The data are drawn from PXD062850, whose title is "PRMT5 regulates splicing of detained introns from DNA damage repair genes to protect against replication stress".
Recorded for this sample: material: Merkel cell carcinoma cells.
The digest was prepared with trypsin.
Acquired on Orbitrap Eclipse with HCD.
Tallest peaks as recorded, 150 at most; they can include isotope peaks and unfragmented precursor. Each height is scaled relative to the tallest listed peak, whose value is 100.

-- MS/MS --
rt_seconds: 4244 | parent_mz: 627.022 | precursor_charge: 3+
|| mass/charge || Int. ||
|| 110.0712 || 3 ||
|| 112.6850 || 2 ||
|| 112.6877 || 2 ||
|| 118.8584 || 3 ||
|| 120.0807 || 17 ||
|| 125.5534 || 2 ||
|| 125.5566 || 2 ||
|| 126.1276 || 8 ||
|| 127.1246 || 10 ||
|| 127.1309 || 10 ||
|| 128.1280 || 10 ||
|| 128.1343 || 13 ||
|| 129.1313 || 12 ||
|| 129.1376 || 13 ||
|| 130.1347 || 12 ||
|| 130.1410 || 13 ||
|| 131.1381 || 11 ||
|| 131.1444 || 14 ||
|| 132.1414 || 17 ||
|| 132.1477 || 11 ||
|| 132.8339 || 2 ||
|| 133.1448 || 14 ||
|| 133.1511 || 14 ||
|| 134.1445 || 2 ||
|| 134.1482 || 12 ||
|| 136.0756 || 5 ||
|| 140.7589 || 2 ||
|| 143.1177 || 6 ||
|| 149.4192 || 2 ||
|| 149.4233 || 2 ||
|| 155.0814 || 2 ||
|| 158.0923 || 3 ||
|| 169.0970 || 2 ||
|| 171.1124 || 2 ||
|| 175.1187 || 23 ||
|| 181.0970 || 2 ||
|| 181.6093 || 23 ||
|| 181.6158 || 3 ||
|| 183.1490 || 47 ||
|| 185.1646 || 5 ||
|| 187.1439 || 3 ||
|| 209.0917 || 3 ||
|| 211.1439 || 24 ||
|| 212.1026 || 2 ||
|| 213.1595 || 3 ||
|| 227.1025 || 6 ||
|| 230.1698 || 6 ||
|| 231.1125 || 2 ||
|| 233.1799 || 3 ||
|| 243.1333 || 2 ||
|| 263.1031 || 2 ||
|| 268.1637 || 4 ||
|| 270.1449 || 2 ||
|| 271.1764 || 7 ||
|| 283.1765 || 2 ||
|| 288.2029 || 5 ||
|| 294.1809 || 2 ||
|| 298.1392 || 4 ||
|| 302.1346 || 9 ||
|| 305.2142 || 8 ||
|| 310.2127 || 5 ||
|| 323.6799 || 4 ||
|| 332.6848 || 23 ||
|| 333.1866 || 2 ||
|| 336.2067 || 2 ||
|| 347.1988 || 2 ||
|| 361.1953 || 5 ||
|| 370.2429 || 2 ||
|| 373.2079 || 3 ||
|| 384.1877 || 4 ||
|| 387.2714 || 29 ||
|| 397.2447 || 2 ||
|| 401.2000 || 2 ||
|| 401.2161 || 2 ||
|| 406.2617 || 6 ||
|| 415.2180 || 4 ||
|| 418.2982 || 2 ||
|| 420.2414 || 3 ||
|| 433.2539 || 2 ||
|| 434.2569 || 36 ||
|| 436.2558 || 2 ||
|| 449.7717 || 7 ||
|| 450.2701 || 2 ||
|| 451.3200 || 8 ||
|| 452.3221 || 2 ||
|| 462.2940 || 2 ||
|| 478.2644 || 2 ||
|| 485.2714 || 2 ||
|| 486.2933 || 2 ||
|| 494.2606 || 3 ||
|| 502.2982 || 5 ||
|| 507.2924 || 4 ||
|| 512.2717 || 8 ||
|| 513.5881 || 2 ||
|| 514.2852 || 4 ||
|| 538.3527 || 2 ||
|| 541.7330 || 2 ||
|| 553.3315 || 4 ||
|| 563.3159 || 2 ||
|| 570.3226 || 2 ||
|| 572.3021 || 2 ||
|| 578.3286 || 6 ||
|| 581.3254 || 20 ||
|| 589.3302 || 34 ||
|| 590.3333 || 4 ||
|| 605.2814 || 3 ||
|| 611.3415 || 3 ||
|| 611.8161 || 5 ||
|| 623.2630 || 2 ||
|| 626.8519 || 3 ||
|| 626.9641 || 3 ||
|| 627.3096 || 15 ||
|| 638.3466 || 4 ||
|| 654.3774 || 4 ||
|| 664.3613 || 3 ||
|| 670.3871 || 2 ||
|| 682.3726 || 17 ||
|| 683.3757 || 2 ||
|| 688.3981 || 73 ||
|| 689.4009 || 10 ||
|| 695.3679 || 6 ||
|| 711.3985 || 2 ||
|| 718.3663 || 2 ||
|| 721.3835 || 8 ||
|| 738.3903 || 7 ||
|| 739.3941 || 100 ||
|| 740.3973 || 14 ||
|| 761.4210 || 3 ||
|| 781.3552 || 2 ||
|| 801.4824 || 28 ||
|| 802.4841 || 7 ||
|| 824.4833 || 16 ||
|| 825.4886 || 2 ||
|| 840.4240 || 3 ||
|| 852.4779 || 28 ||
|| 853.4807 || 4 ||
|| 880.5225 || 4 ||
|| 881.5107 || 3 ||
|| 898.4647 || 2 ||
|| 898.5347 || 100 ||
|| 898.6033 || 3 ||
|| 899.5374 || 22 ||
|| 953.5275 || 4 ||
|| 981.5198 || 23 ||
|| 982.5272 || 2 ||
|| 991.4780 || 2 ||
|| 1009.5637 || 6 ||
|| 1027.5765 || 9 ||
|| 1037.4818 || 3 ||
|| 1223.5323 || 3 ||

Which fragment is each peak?
| m/z | ion |
|---|---|
| 120.0807 | immonium F |
| 126.1276 | reporter |
| 127.1246 | reporter |
| 127.1309 | reporter |
| 128.1280 | reporter |
| 128.1343 | reporter |
| 129.1313 | reporter |
| 129.1376 | reporter |
| 130.1347 | reporter |
| 130.1410 | reporter |
| 131.1381 | reporter |
| 131.1444 | reporter |
| 132.1414 | reporter |
| 132.1477 | reporter |
| 133.1448 | reporter |
| 133.1511 | reporter |
| 134.1445 | reporter |
| 134.1482 | reporter |
| 143.1177 | internal GL-CO |
| 158.0923 | y1-NH3 |
| 171.1124 | internal GL |
| 175.1187 | y1 |
| 183.1490 | internal PI-CO |
| 185.1646 | internal IV-CO |
| 209.0917 | internal EP-H2O |
| 211.1439 | internal PI |
| 213.1595 | internal IV |
| 227.1025 | internal EP |
| 243.1333 | internal LE |
| 271.1764 | y2-NH3 |
| 288.2029 | y2 |
| 302.1346 | internal VSD |
| 305.2142 | tag ion |
| 310.2127 | internal PIV |
| 370.2429 | y3-NH3 |
| 387.2714 | y3 |
| 397.2447 | internal PIVS |
| 401.2000 | internal TGLE |
| 406.2617 | a1 |
| 415.2180 | internal IVSD |
| 434.2569 | b1 |
| 449.7717 | y8^2 |
| 450.2701 | y8^2 iso1 |
| 485.2714 | y4-NH3 |
| 502.2982 | y4 |
| 512.2717 | internal PIVSD |
| 553.3315 | a2 |
| 563.3159 | b2-H2O |
| 572.3021 | y5-NH3 |
| 581.3254 | b2 |
| 589.3302 | y5 |
| 590.3333 | y5 iso1 |
| 611.3415 | internal PIVSDV |
| 654.3774 | a3 |
| 664.3613 | b3-H2O |
| 670.3871 | y6-H2O |
| 682.3726 | b3 |
| 683.3757 | b3 iso1 |
| 688.3981 | y6 |
| 689.4009 | y6 iso1 |
| 711.3985 | a4 |
| 721.3835 | b4-H2O |
| 739.3941 | b4 |
| 740.3973 | b4 iso1 |
| 801.4824 | y7 |
| 802.4841 | y7 iso1 |
| 824.4833 | a5 |
| 825.4886 | a5 iso1 |
| 852.4779 | b5 |
| 853.4807 | b5 iso1 |
| 880.5225 | y8-H2O |
| 881.5107 | y8-NH3 |
| 898.5347 | y8 |
| 899.5374 | y8 iso1 |
| 953.5275 | a6 |
| 981.5198 | b6 |
| 982.5272 | b6 iso1 |
| 1009.5637 | y9-H2O |
| 1027.5765 | y9 |

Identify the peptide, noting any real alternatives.
* [TMTpro]-EFTGLEPIVSDVIR - firm

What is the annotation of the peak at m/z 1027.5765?
What appears at m/z 1027.5765 is y9, namely the last 9 residues (EPIVSDVIR), charge 1+.

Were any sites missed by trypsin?
None present.

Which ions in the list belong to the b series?
b1, b2, b3, b4, b5 and b6.

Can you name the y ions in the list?
y1, y2, y3, y4, y5, y6, y7, y8 and y9.